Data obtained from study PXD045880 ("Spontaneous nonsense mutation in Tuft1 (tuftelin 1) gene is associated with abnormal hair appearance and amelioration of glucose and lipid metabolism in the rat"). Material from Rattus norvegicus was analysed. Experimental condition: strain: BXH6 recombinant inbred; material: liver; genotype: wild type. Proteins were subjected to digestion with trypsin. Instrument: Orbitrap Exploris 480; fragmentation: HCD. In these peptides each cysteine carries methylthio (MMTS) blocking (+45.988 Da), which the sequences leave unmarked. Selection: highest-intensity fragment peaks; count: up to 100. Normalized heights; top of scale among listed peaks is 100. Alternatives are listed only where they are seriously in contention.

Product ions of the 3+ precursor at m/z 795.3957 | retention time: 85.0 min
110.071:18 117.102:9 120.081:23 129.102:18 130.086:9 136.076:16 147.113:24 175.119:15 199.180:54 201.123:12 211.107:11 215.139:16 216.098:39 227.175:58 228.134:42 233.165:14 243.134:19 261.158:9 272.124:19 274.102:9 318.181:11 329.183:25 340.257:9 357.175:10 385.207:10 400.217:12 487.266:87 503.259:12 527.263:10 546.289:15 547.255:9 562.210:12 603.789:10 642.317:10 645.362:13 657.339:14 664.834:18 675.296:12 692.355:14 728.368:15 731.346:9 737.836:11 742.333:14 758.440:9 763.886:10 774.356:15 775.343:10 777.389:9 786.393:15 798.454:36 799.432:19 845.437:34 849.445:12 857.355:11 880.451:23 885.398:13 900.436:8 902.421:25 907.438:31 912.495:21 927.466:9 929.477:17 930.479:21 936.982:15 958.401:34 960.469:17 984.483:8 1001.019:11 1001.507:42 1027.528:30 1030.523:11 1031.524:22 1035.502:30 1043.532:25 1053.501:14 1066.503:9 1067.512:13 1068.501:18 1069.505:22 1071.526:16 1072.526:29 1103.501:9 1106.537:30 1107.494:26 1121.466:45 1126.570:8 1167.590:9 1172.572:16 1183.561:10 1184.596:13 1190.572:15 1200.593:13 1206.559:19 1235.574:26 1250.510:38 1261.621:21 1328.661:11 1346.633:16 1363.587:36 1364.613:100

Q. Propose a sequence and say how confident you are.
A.
1. TALHYAAAQGSLQAVQVLCEHK (highly likely)

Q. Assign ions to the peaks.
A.
1001.51,y8
1106.54,y20²⁺
1072.53,y9
902.42,y7
1043.53,a11
147.11,y1
129.10,y1-H2O
110.07,imm(H)
136.08,imm(Y)
1071.53,b11
728.37,b7
774.36,y6
692.36,b14²⁺
657.34,b6
1053.50,b11-H2O
885.40,y7-NH3
1184.60,b12
1200.59,y10
675.30,y5
562.21,y4
1183.56,y10-NH3
527.26,b11-H2O²⁺
1167.59,b12-NH3
927.47,b9
130.09,y1-NH3
984.48,b10

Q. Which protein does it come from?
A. Ankycorbin (Rai14, Q5U312), residues 121 to 142.

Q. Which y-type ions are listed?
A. y1, y4, y5, y6, y7, y8, y9, y10 and y20.